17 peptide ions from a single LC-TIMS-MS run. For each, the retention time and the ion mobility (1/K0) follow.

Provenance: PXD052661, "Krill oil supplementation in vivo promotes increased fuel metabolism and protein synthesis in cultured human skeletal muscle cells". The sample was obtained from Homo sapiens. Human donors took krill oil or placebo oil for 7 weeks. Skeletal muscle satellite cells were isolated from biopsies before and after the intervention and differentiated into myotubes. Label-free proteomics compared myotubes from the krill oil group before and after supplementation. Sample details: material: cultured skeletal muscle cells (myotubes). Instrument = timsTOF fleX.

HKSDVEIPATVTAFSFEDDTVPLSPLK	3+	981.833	46.2	0.941
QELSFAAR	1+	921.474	16.8	1.266
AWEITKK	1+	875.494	10.0	1.241
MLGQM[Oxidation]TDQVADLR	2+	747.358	22.6	0.924
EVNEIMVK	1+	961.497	16.0	1.272
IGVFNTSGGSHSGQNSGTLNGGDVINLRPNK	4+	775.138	27.9	0.915
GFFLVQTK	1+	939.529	29.6	1.270
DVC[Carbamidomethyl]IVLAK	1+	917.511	24.9	1.273
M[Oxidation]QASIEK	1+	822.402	2.5	1.181
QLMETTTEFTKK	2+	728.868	16.9	0.925
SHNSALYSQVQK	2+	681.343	9.0	0.880
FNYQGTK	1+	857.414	8.9	1.230
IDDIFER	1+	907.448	23.0	1.259
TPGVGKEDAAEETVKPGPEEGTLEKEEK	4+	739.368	15.5	0.925
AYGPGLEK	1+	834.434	11.0	1.208
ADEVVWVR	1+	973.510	22.0	1.271
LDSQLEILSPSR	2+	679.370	28.4	0.891